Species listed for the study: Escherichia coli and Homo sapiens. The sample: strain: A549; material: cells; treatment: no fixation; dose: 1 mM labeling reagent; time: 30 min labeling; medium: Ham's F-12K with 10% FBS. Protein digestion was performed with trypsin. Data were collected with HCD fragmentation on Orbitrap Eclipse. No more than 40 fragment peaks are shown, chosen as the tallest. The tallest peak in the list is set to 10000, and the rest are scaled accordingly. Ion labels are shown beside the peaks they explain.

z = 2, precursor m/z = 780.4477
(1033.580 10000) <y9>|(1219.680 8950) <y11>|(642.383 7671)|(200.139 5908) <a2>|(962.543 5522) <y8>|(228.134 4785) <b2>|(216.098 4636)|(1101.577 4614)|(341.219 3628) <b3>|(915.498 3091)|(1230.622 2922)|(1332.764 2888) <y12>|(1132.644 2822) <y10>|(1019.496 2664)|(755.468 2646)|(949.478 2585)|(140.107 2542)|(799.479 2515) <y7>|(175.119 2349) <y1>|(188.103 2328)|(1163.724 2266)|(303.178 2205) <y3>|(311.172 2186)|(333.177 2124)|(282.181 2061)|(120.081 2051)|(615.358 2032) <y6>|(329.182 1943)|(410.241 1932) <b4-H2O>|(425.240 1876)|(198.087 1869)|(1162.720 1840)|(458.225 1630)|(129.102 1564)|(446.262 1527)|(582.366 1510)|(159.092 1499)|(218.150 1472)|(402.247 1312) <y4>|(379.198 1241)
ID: NLLSVAYK[+56.0262]NVVGAR
Match confidence: 90%
Modified residues: propionylation on K8
Calculated mass: 1558.8831 Da
Precursor error: -1.5 ppm
Cleavages seen: 10 of 13
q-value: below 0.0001
Residues whose order the peaks leave open: N1-L2, N9-V10, G12-A13